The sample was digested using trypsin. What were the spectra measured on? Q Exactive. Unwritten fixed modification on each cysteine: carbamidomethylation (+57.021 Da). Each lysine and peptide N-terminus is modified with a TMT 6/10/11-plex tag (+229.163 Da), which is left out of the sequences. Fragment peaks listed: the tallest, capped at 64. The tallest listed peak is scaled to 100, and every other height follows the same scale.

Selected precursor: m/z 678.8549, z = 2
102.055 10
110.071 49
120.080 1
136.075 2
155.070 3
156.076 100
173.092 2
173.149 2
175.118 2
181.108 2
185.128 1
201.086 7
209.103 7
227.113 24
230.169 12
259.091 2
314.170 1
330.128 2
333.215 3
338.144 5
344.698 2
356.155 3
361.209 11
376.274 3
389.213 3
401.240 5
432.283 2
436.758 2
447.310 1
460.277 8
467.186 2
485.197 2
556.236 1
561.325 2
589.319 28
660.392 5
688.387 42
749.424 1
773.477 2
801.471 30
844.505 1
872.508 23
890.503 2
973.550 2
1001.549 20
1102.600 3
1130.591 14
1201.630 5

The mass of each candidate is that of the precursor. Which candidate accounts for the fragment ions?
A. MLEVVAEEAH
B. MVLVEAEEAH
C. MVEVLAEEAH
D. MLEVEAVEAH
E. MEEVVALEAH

Select C (MVEVLAEEAH).

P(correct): 99%
Peak annotations:
- 156.076: y1
- 227.113: y2
- 356.155: y3
- 485.197: y4
- 556.236: y5
- 361.209: b1
- 460.277: b2
- 589.319: b3
- 688.387: b4
- 801.471: b5
- 872.508: b6
- 1001.549: b7
- 1130.591: b8
- 1201.630: b9
- 209.103: y2-H2O
- 338.144: y3-H2O
- 467.186: y4-H2O
- 333.215: a1
- 432.283: a2
- 561.325: a3
- 660.392: a4
- 773.477: a5
- 973.550: a7
- 1102.600: a8
- 173.092: int AE-CO
- 185.128: int LA
- 201.086: int AE
- 259.091: int EE
- 314.170: int LAE
- 330.128: int AEE
- 102.055: immonium E
- 110.071: immonium H
- 230.169: intact tag